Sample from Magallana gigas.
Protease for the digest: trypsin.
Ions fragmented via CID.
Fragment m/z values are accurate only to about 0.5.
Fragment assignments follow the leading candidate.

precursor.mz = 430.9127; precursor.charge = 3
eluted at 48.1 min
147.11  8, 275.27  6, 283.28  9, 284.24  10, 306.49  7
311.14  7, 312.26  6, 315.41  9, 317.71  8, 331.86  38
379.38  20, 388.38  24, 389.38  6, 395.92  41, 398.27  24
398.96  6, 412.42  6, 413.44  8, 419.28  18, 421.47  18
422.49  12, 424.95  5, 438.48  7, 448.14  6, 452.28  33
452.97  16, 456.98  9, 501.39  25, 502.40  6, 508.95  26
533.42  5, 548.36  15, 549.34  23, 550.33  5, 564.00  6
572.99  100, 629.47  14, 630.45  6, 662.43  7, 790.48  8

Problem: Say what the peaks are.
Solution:
147.11  y1 +K
275.27  y2 +Q
388.38  y3 +I
501.39  y4 +I
629.47  y5 +Q
315.41  y5++
456.98  y8++ +PGE
379.38  b4
662.43  b7 +PGE
331.86  b7++
790.48  b8 +Q
395.92  b8++
452.28  b9++ +I
508.95  b10++ +I
572.99  b11++ +Q
564.00  b11-H2O++
389.38  y3 M+1
502.40  y4 M+1
630.45  y5 M+1

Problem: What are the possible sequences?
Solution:
1. AHGIPGEQIIQK: highly likely, 90%